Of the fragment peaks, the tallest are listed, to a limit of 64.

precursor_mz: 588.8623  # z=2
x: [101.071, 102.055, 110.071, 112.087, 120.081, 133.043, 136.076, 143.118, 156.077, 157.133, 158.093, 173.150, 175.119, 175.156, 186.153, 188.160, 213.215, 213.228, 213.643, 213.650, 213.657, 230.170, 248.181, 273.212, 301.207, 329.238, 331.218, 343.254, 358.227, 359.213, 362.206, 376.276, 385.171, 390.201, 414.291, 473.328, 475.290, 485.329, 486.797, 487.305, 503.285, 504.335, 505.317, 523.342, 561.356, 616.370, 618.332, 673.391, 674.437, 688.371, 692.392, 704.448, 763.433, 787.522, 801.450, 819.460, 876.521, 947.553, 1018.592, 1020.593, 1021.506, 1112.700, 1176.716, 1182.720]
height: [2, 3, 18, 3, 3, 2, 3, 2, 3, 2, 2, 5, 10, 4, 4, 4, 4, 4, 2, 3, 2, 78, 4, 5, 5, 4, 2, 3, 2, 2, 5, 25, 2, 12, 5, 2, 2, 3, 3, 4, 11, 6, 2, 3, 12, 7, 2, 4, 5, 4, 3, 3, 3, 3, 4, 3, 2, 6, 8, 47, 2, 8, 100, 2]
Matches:
* [+229.1629]-ALAGMQK[+229.1629], likely
* [+229.1629]-ALAMGQK[+229.1629], long shot
The peaks leave doubt about the order of one residue pair.
Measured neutral mass: 1175.710 Da
Peaks accounted for (first sequence):
1176.716 p
230.170 whole tag
376.276 y1
504.335 y2
301.207 b1
414.291 b2
273.212 a1
801.450 b6
673.391 b5
487.305 y2-NH3
763.433 y5
485.329 b3
692.392 y4
876.521 y6
101.071 Q immonium

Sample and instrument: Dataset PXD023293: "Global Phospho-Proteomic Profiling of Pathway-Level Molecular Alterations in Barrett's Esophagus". Derived from Homo sapiens. Recorded for this sample: material: esophageal biopsy; multiplexed: Barrett's esophagus, paired adjacent normal and non-Barrett's control biopsies. Digestion of the proteins employed trypsin. The spectra were recorded on Q Exactive HF-X. Charge deconvolution was applied to those fragments whose charge was readable.